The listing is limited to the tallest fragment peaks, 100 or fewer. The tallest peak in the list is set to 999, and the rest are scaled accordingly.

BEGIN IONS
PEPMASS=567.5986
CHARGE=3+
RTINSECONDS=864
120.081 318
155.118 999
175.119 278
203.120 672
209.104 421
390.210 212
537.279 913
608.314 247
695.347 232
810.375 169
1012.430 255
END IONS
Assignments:
ion	m/z
imm F	120.08
y(1)	175.12
a(2)	203.12
int. HA	209.10
y(3)	390.21
y(4)	537.28
y(5)	608.31
y(6)	695.35
y(7)	810.38
y(9)	1012.43
Sequences that fit:
1) VMHAHLSDDSAFQSR 99%
Mods: none; Calculated monoisotopic mass: 1699.7737 Da; Precursor error: +0.2 ppm; Intensity explained: 79%; Bonds covered: 7 of 14; Precursor neutral mass: 1699.774 Da

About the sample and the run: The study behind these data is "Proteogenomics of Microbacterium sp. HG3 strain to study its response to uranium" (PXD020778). Taxonomy: Microbacterium sp. Recorded for this sample: strain: HG3. The sample was digested using trypsin. Spectrometer: Q Exactive HF.